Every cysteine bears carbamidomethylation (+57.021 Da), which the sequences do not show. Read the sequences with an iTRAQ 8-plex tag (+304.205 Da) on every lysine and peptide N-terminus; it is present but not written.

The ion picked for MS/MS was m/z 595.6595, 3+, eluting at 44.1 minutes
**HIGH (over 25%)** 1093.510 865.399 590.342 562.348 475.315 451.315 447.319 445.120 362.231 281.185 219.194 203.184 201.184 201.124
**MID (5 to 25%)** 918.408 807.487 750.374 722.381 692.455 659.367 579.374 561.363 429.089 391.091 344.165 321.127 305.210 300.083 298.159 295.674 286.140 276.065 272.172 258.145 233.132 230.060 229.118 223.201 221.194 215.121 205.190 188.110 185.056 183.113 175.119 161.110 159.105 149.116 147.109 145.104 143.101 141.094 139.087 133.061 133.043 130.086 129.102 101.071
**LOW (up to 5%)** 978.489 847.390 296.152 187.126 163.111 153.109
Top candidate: GLDCDIDIQK, probability 0.99
Elemental formula: C62[13C]14H129N19[15N]2O25S
Mass error: -1.8 ppm
Matched intensity: 55%
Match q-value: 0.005
Fragment matches:
* 101.071 = immonium Q
* 133.043 = immonium C(cam)
* 201.124 = LD-CO internal
* 229.118 = LD internal
* 276.065 = DC internal
* 305.210 = intact tag
* 362.231 = b1
* 391.091 = DCD internal
* 447.319 = a2
* 451.315 = y1
* 475.315 = b2
* 561.363 = y2-H2O
* 562.348 = a3
* 579.374 = y2
* 590.342 = b3
* 692.455 = y3
* 722.381 = a4
* 750.374 = b4
* 807.487 = y4
* 847.390 = b5-H2O
* 865.399 = b5
* 978.489 = b6
* 1093.510 = b7

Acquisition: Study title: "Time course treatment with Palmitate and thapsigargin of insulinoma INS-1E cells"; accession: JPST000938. Sample species: Rattus rattus. Sample conditions: material: INS-1E insulinoma cells; strain: INS-1E. Digestion was done with trypsin. Note that the data were acquired on LTQ Orbitrap Velos with HCD fragmentation.